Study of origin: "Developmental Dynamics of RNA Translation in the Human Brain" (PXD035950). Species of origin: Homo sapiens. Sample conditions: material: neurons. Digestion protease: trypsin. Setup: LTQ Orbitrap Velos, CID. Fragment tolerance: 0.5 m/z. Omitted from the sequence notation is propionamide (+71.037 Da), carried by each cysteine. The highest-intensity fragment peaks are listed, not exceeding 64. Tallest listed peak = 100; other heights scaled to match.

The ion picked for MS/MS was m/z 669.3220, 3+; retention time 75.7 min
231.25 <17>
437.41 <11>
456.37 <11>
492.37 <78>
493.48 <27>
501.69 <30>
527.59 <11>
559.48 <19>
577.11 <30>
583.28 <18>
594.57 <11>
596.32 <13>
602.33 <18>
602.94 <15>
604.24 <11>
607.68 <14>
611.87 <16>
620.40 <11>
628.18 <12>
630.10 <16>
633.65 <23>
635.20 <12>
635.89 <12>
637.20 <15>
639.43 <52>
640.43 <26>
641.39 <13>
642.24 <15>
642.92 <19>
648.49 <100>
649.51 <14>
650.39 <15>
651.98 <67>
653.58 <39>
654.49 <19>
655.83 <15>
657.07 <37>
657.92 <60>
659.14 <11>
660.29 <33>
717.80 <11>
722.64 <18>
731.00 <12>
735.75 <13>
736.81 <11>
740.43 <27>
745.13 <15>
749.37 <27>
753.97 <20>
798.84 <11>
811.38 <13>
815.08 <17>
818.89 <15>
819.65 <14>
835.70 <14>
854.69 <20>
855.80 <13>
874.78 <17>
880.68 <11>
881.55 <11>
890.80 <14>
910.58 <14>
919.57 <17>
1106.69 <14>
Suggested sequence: LKQMFGNADM[+15.9949]NTFPTFK 0.75; else LKQM[+15.9949]FGNADMNTFPTFK 0.25
The site of the modification is ambiguous.
Protein's organism: Homo sapiens
Interpreted peaks under the best match: b5 (648.49), y4 (492.37), y5 (639.43), b10(2+) (577.11), y4 M+1 (493.48), y6 (740.43), y5 M+1 (640.43), y7 (854.69), y14(2+) (818.89), b5 M+1 (649.51), y7 M+1 (855.80), y10(2+) (594.57)